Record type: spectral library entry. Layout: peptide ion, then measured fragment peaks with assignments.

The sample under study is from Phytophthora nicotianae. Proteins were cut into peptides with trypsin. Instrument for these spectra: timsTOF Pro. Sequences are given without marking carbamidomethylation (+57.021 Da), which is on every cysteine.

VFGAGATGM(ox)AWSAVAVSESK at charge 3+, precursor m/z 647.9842
388.184	87	?
440.706	64	?
450.212	181	y4
465.151	76	?
470.270	54	?
503.261	117	b6
505.241	253	?
512.250	55	?
545.217	143	?
549.288	287	y5
561.248	75	?
563.237	101	?
574.759	69	?
577.262	151	?
603.278	211	?
616.330	71	?
620.326	872	y6
633.265	169	?
638.820	88	?
641.310	64	y12^2
643.319	133	b8-H2O
651.272	71	?
661.331	106	b8
669.818	58	y13^2
682.334	58	?
691.302	85	?
697.827	63	?
719.394	879	y7
721.347	85	?
771.358	62	?
772.419	103	y8-H2O
773.408	143	y8-NH3
780.337	58	?
785.386	67	?
790.431	952	y8
807.414	91	?
808.362	233	b9
816.391	171	?
839.404	119	y18-H2O^2
851.412	120	a10
859.459	207	y9-H2O
861.382	206	b10-H2O
877.465	999	y9
879.413	727	b10
941.418	91	?
964.438	99	?
977.405	155	?
984.592	67	?
1019.485	70	?
1037.484	210	a11
1045.530	202	y10-H2O
1063.540	100	y10
1064.545	394	?
1065.471	130	b11
1082.605	55	?
1134.511	140	b12-H2O
1135.585	69	?
1136.514	73	?
1161.512	65	?
1171.590	104	?
1205.526	71	b13-H2O
1223.548	157	b13
1295.604	97	?
1422.652	93	y14-NH3
Posterior probability: 0.99

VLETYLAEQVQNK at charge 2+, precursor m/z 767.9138
261.156	36	y2
279.162	23	?
326.168	37	?
342.209	70	b3
355.172	34	?
371.211	58	?
372.191	36	y3-NH3
376.151	44	?
378.179	22	?
389.216	116	y3
425.244	40	b4-H2O
443.254	69	b4
444.252	31	?
459.261	59	?
477.262	45	?
479.264	25	?
488.283	128	y4
507.251	95	internal LETY
560.301	71	?
578.318	128	a5
588.303	165	b5-H2O
590.329	52	?
599.319	23	y5-NH3
606.315	154	b5
616.345	145	y5
620.331	53	?
659.340	29	?
673.382	99	?
677.349	22	?
689.334	32	?
691.391	90	?
693.416	41	?
701.389	73	b6-H2O
705.351	38	?
709.858	43	y12-NH3^2
719.402	178	b6
728.364	42	y6-NH3
745.388	414	y6
790.438	53	b7
797.434	33	?
799.421	41	?
806.399	26	?
816.423	999	y7
817.414	33	?
901.475	28	b8-H2O
912.508	44	?
916.430	25	?
919.485	99	b8
929.507	904	y8
934.460	38	?
987.456	22	?
1029.522	25	b9-H2O
1047.540	37	b9
1076.566	40	?
1092.570	317	y9
1146.598	32	b10
1176.597	32	y10-NH3
1193.621	375	y10
1304.681	119	?
1305.665	73	?
1322.665	438	y11
1435.726	34	?
1516.810	434	?
1535.822	82	?
Posterior probability: 0.99

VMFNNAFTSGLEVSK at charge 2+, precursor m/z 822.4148
286.115	55	?
315.109	58	?
376.165	60	?
410.183	93	?
425.206	58	?
427.291	58	?
452.246	55	?
459.212	58	?
462.270	163	?
493.230	53	?
503.226	68	?
519.258	57	?
541.748	75	?
543.285	121	?
561.237	93	?
566.306	79	?
579.249	88	?
589.252	173	b5-NH3
595.232	59	?
606.272	129	b5
608.322	56	?
630.270	69	?
632.350	457	y6
657.348	67	?
660.284	309	b6-NH3
677.312	167	b6
687.339	54	?
689.831	66	?
692.839	52	?
693.320	126	?
696.861	74	?
719.390	518	y7
730.900	69	?
755.308	54	?
790.346	68	?
801.493	56	?
813.411	52	precursor-H2O^2
815.477	67	?
820.442	458	y8
825.375	101	?
862.458	55	?
908.397	143	b8-NH3
920.460	53	?
925.417	110	b8
952.501	57	?
967.508	725	y9
983.452	66	?
1004.546	55	?
1012.439	53	b9
1038.552	289	y10
1136.544	145	?
1152.590	231	y11
1155.574	61	?
1165.538	74	b11-NH3
1181.440	61	?
1266.632	275	y12
1396.598	151	?
1413.717	654	y13
1543.731	121	?
1624.811	273	?
1626.778	999	?
1643.809	855	precursor
1644.483	125	?
1646.794	634	?
Posterior probability: 0.99

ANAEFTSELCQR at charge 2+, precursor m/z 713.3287
257.124	33	b3
303.179	30	y2
341.146	64	?
348.156	42	internal AEF
358.179	59	?
369.142	138	b4-NH3
386.172	151	b4
463.208	268	y3
485.250	31	?
487.236	47	?
516.230	79	?
520.757	46	?
521.247	68	?
527.184	27	?
538.214	25	?
541.712	45	?
542.230	149	?
543.579	31	?
576.297	308	y4
598.263	33	?
599.236	69	?
602.797	30	?
617.266	87	b6-NH3
620.789	81	y10^2
634.285	74	b6
651.298	26	?
655.815	28	?
660.792	29	?
666.292	34	?
704.324	239	precursor-H2O^2
705.433	34	?
721.344	28	?
792.372	752	y6
794.371	39	?
798.316	27	?
814.349	59	?
832.345	73	b8-H2O
850.362	139	b8
876.380	44	y7-NH3
889.346	31	?
893.419	999	y7
896.015	27	?
963.441	59	b9
971.526	27	?
1019.409	29	?
1025.614	35	?
1040.488	779	y8
1065.435	200	?
1080.380	67	?
1169.539	213	y9
1222.584	60	?
1224.562	94	?
1240.591	52	?
1241.571	60	?
1336.593	47	y11-H2O
1337.596	85	y11-NH3
1355.622	79	?
1371.599	29	?
1372.602	34	?
1389.609	90	?
1408.659	644	?
1411.668	243	?
1425.655	950	precursor
2505.145	62	?
Posterior probability: 0.99

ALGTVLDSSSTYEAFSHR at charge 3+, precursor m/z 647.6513
298.177	15	?
325.194	31	?
343.204	24	b4
344.214	13	?
397.264	13	?
399.217	44	y3
414.273	20	a5
424.258	34	b5-H2O
442.267	36	b5
537.344	14	b6-H2O
546.281	95	y4
557.288	13	?
585.310	18	?
592.773	17	y10^2
617.318	181	y5
625.266	15	?
661.324	15	?
684.774	16	?
691.301	29	?
705.434	18	?
732.337	17	?
741.338	42	y13-H2O^2
746.360	175	y6
755.353	16	?
790.875	21	y14-H2O^2
792.383	18	?
793.057	12	?
801.877	13	?
808.398	16	?
826.390	21	?
830.394	22	?
909.424	131	y7
913.464	17	b10-H2O
978.500	16	?
996.494	33	?
1010.473	51	y8
1012.468	29	?
1014.517	20	b11-H2O
1097.506	106	y9
1109.573	21	?
1147.544	19	?
1184.537	54	y10
1271.568	179	y11
1272.591	28	?
1274.560	37	?
1386.606	352	y12
1388.591	17	?
1464.669	17	?
1482.665	28	y13-NH3
1499.699	612	y13
1557.698	26	?
1598.751	518	y14
1681.735	25	?
1699.812	170	y15
1712.802	12	?
1720.804	37	?
1738.812	276	y16-H2O
1756.828	999	y16
1851.909	119	y17-H2O
1869.912	70	y17
1870.872	19	?
1904.922	29	?
1922.939	283	?
1924.946	31	?
Posterior probability: 0.99

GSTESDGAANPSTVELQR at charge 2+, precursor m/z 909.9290
545.307	35	y4
577.214	12	b6
644.381	15	y5
687.264	19	b8-H2O
705.274	48	b8
740.303	10	?
758.303	36	b9-H2O
769.824	16	?
776.306	65	b9
828.310	13	?
832.453	13	y7
855.317	16	?
862.357	14	a10
872.325	28	b10-H2O
884.407	12	?
890.359	101	b10
892.402	45	?
900.924	24	precursor-H2O^2
929.508	227	y8
1043.557	90	y9
1075.448	10	?
1114.582	66	y10
1242.643	16	y12
1274.559	13	b14
1357.659	25	y13
1573.769	11	y15
1674.797	23	y16
1801.826	63	?
1802.795	11	?
1818.851	999	precursor
1825.954	14	?
Posterior probability: 0.99